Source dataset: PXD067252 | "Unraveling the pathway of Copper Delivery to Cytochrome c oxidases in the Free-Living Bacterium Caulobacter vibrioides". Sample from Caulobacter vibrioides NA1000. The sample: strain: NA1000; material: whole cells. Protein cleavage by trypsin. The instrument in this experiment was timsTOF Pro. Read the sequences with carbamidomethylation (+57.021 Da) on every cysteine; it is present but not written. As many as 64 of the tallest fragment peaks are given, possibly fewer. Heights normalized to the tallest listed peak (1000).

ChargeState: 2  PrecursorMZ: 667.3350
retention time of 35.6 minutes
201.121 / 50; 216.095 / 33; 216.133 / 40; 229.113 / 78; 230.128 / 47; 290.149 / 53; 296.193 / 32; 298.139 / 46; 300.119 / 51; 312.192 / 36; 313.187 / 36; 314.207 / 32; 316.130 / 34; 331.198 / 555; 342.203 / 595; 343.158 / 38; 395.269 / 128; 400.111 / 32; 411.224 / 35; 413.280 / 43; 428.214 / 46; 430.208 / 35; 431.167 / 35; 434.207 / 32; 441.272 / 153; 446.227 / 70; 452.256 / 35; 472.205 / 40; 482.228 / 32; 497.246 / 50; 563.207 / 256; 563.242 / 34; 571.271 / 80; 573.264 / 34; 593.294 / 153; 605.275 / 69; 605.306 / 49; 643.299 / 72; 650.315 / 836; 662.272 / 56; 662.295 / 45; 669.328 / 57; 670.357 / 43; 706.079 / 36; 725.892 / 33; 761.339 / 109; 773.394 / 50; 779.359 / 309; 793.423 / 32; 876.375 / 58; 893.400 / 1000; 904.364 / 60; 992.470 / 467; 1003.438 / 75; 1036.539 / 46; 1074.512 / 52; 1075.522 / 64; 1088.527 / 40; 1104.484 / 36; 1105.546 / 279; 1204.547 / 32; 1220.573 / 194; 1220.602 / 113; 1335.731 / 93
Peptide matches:
  IDLVNEGFDPSK - 99%
Elemental formula: C59H92N14O21; Monoisotopic mass: 1332.6561 Da; Bond coverage: 9 of 11; Protein: Very-long-chain acyl-CoA synthetase (CCNA_02384, A0A0H3CAI6); Protein positions: 553-564; Precursor neutral mass: 1332.655 Da; Residues whose order the peaks leave open: P10-K12
Assignments:
201.12	a2
216.13	y2-H2O
300.12	internal DPS
313.19	y3-H2O
314.21	a3
331.20	y3
342.20	b3
428.21	y4-H2O
441.27	b4
446.23	y4
593.29	y5
650.32	y6
779.36	y7
876.38	y8-NH3
893.40	y8
992.47	y9
1088.53	y10-NH3
1105.55	y10
1220.57	y11